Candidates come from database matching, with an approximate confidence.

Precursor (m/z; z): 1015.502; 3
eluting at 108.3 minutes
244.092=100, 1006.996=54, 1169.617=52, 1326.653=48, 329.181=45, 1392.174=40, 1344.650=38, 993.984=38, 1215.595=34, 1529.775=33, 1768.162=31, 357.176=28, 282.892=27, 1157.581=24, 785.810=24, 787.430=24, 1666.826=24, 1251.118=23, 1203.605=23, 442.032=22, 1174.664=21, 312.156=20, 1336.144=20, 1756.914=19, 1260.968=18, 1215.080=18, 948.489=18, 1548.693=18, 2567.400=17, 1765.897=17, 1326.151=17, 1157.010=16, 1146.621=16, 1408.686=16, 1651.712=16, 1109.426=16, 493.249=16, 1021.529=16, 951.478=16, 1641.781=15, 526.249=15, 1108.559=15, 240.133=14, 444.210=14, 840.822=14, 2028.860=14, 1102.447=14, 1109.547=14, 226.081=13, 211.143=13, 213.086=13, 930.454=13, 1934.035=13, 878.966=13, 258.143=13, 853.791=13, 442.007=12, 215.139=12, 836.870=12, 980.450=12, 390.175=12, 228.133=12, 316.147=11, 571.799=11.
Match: DAGISTADVTYVNAHATSTPLGDAAENAAIK
How sure: 90%
Intensity explained: 37% | Bonds covered: 9 of 30 | Measured neutral mass: 3043.484 Da | Residues the ladder does not order: D1-G3, T6-A7, V9-A14, A16-T19, P20-D23, A24-K31
What each peak is:
244.092=100 <b3>, 1006.996=54 <?>, 1169.617=52 <y12>, 1326.653=48 <?>, 329.181=45 <a4>, 1392.174=40 <y28-H2O(2+)>, 1344.650=38 <y27(2+)>, 993.984=38 <?>, 1215.595=34 <?>, 1529.775=33 <y16>, 1768.162=31 <?>, 357.176=28 <b4>, 282.892=27 <?>, 1157.581=24 <y23(2+)>, 785.810=24 <?>, 787.430=24 <y8>, 1666.826=24 <y17>, 1251.118=23 <?>, 1203.605=23 <?>, 442.032=22 <?>, 1174.664=21 <?>, 312.156=20 <?>, 1336.144=20 <y27-NH3(2+)>, 1756.914=19 <?>, 1260.968=18 <?>, 1215.080=18 <y24(2+)>, 948.489=18 <?>, 1548.693=18 <?>, 2567.400=17 <?>, 1765.897=17 <?>, 1326.151=17 <?>, 1157.010=16 <?>, 1146.621=16 <?>, 1408.686=16 <?>, 1651.712=16 <?>, 1109.426=16 <?>, 493.249=16 <?>, 1021.529=16 <?>, 951.478=16 <?>, 1641.781=15 <?>, 526.249=15 <?>, 1108.559=15 <?>, 240.133=14 <int GIS-H2O>, 444.210=14 <b5>, 840.822=14 <?>, 2028.860=14 <?>, 1102.447=14 <?>, 1109.547=14 <?>, 226.081=13 <b3-H2O>, 211.143=13 <?>, 213.086=13 <?>, 930.454=13 <?>, 1934.035=13 <?>, 878.966=13 <?>, 258.143=13 <int GIS>, 853.791=13 <?>, 442.007=12 <?>, 215.139=12 <?>, 836.870=12 <?>, 980.450=12 <?>, 390.175=12 <?>, 228.133=12 <?>, 316.147=11 <int DVT>, 571.799=11 <?>.

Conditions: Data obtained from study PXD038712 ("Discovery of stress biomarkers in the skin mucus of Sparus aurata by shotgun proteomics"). Biological source: Sparus aurata. The sample: material: skin mucus; treatment: hypoxia. The protein sample was treated with trypsin for digestion. Instrument for these spectra: Q Exactive.